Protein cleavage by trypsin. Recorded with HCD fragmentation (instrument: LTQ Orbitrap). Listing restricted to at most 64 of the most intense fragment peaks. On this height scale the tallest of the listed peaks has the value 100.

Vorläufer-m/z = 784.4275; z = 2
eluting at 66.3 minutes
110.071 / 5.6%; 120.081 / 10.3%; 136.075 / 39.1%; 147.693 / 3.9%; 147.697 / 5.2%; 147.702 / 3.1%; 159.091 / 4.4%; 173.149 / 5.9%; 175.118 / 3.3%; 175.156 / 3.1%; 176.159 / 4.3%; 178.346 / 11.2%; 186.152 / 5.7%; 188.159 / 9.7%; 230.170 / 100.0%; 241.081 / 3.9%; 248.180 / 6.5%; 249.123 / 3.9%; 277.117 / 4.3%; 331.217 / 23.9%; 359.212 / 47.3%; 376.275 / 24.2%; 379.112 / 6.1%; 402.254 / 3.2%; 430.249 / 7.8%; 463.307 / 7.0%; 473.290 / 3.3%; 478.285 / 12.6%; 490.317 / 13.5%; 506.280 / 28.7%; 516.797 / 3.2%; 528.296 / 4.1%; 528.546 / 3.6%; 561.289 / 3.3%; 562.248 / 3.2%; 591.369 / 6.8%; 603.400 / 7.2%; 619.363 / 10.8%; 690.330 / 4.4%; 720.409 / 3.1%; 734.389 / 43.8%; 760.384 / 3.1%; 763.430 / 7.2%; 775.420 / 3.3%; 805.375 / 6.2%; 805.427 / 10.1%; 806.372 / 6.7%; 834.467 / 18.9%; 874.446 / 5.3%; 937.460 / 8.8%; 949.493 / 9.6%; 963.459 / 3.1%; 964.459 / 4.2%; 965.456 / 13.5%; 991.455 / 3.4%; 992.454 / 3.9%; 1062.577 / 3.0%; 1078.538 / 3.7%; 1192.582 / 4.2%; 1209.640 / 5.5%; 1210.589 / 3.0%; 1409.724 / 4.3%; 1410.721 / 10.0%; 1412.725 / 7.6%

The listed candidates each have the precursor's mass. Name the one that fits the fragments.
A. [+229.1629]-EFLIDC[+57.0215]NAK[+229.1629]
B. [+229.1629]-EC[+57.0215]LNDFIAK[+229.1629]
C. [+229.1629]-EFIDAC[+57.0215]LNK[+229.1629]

C, namely [+229.1629]-EFIDAC[+57.0215]LNK[+229.1629]. The b and y ion matches total 8 for A, 4 for B and 16 for C.

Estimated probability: 99%
Peak annotations:
376.275,y1+
490.317,y2+
603.400,y3+
763.430,y4+
834.467,y5+
949.493,y6+
1062.577,y7+
1209.640,y8+
359.212,b1+
506.280,b2+
619.363,b3+
734.389,b4+
805.427,b5+
965.456,b6+
1078.538,b7+
1192.582,b8+
473.290,y2-NH3+
331.217,a1+
478.285,a2+
591.369,a3+
937.460,a6+
775.420,precursor-H2O++
120.081,imm F
230.170,tag ion